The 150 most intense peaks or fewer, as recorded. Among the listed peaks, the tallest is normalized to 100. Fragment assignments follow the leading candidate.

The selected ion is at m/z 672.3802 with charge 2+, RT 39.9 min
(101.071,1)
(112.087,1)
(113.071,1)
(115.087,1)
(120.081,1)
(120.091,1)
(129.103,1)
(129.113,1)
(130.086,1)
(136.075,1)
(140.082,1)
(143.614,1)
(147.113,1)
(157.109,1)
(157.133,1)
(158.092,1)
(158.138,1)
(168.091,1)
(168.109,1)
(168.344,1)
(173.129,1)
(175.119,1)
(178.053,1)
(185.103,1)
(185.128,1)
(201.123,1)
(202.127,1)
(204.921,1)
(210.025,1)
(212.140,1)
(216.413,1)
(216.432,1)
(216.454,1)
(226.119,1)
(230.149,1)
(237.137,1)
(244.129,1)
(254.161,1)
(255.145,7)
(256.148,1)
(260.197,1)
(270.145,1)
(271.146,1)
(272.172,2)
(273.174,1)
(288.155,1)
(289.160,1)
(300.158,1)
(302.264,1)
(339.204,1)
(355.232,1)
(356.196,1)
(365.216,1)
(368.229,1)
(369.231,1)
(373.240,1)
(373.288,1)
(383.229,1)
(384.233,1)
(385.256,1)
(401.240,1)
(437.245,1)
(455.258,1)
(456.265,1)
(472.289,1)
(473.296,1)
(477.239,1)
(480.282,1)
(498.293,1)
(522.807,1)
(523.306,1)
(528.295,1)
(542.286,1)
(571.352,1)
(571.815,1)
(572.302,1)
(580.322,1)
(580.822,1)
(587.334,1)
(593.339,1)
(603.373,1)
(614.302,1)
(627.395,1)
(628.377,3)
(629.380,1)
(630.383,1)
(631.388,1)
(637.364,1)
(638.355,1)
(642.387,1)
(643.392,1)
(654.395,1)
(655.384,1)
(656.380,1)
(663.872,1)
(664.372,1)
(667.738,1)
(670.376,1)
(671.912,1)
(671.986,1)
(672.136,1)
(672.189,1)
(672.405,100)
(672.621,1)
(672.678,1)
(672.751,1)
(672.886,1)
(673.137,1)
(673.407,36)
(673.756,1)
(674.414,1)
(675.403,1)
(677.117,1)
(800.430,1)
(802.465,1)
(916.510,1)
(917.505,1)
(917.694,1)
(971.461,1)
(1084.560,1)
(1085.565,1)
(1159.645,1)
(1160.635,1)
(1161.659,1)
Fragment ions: 129.103 [y1-H2O], 157.133 [a2], 147.113 [y1], 580.322 [y10^2+], 916.510 [y8], 260.197 [y2], 185.128 [b2], 1159.645 [y10], 580.822 [y10^2+ 13C], 130.086 [y1-NH3], 522.807 [y9^2+], 664.372 [p-NH3^2+ 13C], 663.872 [p-NH3^2+], 802.465 [y7], 603.373 [y5], 523.306 [y9^2+ 13C], 1084.560 [b10], 1085.565 [b10 13C], 158.138 [a2 13C], 300.158 [b3], 101.071 [imm. Q], 477.239 [b9-H2O^2+]
Best candidate: AIDKNQATELLK (prob. 90%)
Elemental formula: C58H102N16O20 | Calculated mass: 1342.7456 Da | Share of listed intensity explained: 2% | Bonds covered: 7 of 11 | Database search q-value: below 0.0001 | Protein: 60S ribosomal protein L7a (Esi_0043_0040, D8LN40) | Species: Ectocarpus siliculosus | Order not shown by the fragments: A1-I2, Q6-A7, T8-L10

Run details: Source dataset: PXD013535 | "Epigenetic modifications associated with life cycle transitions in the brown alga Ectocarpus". The sample under study is from Ectocarpus siliculosus. Sample details: strain: Ec32; material: histones from isolated nuclei; extract: acid-extracted histones, SDS-PAGE gel band, protease digest. The peptides come from proteins digested with trypsin. MS2 spectra: HCD, acquired on Q Exactive HF-X.